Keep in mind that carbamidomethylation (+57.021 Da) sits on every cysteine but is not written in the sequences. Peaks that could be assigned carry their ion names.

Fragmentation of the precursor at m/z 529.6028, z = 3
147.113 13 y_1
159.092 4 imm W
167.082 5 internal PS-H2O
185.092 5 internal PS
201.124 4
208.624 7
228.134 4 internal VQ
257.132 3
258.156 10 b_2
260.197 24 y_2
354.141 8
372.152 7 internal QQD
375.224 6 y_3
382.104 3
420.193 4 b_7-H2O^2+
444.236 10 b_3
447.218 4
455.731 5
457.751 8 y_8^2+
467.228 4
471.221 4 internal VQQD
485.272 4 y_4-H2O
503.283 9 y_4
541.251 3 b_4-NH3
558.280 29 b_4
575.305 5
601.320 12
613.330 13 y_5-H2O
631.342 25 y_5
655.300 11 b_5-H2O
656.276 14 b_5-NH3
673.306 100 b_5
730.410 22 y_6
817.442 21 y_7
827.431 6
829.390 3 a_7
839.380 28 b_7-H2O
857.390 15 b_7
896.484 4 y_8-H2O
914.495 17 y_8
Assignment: RTWNDPSVQQDIK
Match probability: 99%
PTMs: none; Formula: C68H107N21O23; Monoisotopic mass: 1585.7849 Da; Share of listed intensity explained: 88%; Cleavages seen: 11 of 12; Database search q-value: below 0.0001; Protein match: Endoplasmic reticulum chaperone BiP (Hspa5, P20029); Position in protein: 102-114; Taxon: Mus musculus

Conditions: The peptides were not produced by a protease digestion step. These spectra were measured on Q Exactive.